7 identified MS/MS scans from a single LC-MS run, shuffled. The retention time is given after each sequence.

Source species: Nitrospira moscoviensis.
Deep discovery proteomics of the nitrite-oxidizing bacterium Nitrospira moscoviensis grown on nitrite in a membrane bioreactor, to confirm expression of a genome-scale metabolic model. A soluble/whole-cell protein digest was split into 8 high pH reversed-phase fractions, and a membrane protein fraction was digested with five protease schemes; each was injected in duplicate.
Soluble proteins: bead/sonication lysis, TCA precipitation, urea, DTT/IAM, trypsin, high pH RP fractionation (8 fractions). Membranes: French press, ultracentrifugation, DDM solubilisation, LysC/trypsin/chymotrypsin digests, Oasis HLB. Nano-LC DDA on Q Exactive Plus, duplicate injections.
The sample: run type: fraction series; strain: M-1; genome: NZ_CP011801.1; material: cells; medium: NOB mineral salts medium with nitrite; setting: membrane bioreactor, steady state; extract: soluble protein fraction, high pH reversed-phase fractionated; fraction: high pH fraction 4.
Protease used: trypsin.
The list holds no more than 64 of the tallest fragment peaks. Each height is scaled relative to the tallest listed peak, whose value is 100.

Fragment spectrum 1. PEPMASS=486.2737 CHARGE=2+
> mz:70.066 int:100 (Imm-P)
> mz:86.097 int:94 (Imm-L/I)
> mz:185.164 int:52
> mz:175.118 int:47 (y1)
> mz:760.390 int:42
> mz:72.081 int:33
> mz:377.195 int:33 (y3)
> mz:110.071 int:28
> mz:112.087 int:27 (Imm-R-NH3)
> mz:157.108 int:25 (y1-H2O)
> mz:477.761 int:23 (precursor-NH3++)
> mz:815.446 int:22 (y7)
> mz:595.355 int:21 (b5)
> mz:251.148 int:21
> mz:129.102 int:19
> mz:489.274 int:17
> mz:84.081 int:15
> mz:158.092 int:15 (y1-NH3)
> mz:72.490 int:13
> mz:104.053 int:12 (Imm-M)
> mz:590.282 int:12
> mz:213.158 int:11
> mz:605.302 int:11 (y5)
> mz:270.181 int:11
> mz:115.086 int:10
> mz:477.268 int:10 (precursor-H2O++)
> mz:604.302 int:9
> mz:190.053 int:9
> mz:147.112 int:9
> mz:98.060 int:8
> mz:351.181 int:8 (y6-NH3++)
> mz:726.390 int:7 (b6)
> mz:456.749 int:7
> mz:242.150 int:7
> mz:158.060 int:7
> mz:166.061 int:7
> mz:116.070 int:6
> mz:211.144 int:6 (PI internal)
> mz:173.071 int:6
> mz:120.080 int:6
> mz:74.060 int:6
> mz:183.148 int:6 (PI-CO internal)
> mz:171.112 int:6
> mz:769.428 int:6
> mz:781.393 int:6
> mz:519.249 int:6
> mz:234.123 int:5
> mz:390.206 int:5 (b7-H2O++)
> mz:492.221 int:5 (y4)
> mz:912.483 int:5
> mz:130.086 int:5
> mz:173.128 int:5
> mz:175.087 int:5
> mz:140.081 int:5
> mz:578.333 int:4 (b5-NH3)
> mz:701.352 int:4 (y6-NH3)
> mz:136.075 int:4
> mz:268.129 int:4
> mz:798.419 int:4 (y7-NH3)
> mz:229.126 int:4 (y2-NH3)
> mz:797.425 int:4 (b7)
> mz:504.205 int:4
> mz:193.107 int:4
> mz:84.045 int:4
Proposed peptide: RPIIDMAR, very strong, 99%
Likely co-fragmented peptide: VIGLAESQR (2+, m/z 486.77): 213.158 -> b2; 270.181 -> b3; 519.249 -> y4; 590.282 -> y5; 760.390 -> y7
Recorded at 26.9 min

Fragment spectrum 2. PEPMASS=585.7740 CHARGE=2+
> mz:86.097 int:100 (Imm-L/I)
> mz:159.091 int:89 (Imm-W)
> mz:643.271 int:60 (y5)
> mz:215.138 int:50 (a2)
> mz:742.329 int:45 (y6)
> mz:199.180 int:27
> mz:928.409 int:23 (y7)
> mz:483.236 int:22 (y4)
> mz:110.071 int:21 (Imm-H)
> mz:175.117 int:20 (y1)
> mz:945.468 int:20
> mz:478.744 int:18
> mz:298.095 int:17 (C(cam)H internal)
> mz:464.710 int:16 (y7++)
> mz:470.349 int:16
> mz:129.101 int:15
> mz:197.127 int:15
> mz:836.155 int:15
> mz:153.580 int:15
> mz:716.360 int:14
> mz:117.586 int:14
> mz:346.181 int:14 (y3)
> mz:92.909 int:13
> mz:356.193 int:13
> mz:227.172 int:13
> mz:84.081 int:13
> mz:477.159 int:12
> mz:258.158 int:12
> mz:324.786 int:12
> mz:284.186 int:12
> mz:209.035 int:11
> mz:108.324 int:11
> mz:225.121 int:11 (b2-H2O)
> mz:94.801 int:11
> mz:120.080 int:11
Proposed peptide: ELWVC(cam)HGNR, very strong, 99%
Recorded at 25.7 min

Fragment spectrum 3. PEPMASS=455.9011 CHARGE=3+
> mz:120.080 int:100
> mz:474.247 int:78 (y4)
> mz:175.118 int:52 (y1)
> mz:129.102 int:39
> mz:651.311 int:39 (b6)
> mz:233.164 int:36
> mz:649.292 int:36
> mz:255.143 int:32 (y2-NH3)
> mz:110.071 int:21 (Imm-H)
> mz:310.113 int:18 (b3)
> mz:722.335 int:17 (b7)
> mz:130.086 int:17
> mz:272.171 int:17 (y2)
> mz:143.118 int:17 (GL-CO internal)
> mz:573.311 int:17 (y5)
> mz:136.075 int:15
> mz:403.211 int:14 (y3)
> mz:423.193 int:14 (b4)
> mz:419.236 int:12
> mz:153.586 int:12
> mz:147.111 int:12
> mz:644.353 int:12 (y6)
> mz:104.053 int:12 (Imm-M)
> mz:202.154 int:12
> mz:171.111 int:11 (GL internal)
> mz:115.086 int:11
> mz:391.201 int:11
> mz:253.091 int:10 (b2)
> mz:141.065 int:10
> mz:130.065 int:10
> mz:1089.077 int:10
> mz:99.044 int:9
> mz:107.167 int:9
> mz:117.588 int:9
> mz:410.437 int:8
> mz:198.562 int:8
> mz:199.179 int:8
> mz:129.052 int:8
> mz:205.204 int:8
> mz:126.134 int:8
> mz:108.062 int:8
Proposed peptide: DHGLLDAAVAMPR, very strong, 99%
Recorded at 61.2 min

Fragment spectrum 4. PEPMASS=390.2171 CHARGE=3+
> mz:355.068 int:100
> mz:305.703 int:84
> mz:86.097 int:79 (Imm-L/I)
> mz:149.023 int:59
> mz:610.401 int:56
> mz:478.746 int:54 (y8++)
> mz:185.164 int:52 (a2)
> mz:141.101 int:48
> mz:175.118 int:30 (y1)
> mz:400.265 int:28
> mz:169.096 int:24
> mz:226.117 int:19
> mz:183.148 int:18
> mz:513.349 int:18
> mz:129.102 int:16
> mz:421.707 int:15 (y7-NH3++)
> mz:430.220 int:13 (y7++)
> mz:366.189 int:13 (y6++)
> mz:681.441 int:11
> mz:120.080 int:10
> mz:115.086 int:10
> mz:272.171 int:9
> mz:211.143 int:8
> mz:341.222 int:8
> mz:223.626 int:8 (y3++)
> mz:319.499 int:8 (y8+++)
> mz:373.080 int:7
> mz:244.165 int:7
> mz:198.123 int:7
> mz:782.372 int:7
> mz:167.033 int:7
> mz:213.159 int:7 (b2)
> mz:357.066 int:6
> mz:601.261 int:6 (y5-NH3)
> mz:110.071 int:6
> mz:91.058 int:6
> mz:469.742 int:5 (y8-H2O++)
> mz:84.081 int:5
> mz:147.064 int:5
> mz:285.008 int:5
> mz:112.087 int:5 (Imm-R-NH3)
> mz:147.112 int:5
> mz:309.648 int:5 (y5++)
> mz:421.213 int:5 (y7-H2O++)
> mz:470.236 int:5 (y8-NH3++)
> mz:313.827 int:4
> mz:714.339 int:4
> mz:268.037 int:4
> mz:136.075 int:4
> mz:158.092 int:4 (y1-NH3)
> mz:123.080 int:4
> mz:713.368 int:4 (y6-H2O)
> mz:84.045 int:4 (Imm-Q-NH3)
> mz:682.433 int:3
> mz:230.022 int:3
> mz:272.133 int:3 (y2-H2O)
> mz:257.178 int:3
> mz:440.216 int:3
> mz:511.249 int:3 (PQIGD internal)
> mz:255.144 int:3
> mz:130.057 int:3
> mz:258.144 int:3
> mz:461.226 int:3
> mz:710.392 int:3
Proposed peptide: VIPQIGDRDR, very strong, 99%
Recorded at 24.9 min

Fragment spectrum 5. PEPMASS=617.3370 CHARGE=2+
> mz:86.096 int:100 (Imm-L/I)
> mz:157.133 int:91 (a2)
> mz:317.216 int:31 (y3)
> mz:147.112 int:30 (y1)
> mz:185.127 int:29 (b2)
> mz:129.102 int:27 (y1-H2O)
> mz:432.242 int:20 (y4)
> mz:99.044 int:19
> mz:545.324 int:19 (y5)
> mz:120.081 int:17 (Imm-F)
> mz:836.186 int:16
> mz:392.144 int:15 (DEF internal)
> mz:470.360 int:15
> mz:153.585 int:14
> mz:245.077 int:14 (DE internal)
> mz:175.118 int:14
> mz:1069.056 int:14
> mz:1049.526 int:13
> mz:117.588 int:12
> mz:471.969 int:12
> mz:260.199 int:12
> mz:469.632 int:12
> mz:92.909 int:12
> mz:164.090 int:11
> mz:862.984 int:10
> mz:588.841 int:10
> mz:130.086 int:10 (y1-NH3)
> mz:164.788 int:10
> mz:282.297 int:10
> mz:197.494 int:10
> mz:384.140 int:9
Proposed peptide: ALDEFIIDGIK, very strong, 99%
Recorded at 81.6 min

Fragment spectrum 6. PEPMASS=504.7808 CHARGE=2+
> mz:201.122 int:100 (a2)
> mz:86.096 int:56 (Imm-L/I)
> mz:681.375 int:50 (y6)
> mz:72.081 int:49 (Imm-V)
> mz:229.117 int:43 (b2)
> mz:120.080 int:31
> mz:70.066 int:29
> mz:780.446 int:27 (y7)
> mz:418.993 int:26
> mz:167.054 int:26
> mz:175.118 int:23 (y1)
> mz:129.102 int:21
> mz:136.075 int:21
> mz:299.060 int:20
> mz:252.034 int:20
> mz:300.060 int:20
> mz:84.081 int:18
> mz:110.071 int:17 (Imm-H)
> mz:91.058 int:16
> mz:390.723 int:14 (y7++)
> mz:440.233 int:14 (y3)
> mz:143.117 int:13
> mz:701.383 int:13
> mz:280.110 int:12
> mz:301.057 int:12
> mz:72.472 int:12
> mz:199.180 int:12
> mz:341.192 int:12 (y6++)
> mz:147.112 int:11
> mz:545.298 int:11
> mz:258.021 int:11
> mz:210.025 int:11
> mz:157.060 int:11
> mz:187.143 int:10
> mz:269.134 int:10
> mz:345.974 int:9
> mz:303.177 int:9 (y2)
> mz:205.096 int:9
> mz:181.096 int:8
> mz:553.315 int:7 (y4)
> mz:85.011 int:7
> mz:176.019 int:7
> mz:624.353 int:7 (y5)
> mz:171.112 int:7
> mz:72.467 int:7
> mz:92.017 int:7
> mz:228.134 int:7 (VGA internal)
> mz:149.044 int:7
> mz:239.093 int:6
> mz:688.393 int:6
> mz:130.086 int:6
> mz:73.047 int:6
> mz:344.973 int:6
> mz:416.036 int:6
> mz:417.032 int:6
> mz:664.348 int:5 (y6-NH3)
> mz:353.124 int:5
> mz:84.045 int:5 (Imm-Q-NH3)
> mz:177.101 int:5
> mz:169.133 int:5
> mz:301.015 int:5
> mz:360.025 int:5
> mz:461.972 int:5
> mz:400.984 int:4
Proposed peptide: DIVGALHQR, very strong, 99%
Recorded at 30.3 min

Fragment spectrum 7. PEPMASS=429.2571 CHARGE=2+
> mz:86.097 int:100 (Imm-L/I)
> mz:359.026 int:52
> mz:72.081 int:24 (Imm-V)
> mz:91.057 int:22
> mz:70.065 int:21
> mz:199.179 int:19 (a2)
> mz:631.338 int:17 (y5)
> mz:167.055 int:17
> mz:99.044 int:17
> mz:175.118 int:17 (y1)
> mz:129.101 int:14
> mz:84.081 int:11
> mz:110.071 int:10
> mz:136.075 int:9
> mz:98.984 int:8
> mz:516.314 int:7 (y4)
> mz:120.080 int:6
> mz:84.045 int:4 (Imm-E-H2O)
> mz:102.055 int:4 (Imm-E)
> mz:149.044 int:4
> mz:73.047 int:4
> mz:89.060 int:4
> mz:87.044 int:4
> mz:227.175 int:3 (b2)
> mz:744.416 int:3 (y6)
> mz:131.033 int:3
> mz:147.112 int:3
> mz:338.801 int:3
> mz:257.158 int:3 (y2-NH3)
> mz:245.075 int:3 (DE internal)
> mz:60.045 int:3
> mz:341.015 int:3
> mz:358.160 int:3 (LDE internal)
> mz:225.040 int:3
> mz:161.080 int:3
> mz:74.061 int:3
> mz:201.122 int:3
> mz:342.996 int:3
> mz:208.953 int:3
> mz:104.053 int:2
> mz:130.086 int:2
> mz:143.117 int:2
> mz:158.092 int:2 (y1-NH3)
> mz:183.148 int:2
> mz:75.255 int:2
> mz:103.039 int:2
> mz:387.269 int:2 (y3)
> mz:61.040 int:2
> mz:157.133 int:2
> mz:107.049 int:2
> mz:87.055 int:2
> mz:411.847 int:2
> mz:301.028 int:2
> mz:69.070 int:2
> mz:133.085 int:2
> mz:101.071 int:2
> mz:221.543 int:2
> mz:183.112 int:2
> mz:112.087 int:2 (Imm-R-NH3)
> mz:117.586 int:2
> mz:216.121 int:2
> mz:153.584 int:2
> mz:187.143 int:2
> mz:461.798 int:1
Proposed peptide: LLDEIVR, very strong, 99%
Recorded at 45.1 min